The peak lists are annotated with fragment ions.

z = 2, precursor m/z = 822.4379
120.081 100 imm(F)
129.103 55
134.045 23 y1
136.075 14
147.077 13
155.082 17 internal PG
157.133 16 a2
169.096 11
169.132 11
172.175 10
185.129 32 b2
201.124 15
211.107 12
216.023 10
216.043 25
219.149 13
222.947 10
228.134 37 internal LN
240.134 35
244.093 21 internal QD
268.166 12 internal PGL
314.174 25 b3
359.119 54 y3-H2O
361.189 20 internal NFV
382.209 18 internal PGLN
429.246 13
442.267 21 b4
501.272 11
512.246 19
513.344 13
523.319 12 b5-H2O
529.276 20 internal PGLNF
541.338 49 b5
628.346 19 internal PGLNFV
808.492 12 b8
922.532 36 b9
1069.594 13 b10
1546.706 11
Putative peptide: IAEKVPGLNFVVQDD
Posterior probability: 99%
Mods: none; Formula: C74H118N18O24; Theoretical neutral mass: 1642.8566 Da; Share of listed intensity explained: 65%; Bond coverage: 8 of 14; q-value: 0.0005; Specificity: one end was not made by the enzyme

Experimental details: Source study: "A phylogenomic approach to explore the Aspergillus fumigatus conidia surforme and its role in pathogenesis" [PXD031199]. Sample details: material: conidial surface peptides (trypsin shaving); medium: potato dextrose agar. The proteins were cleaved with trypsin. Instrument: Q Exactive HF.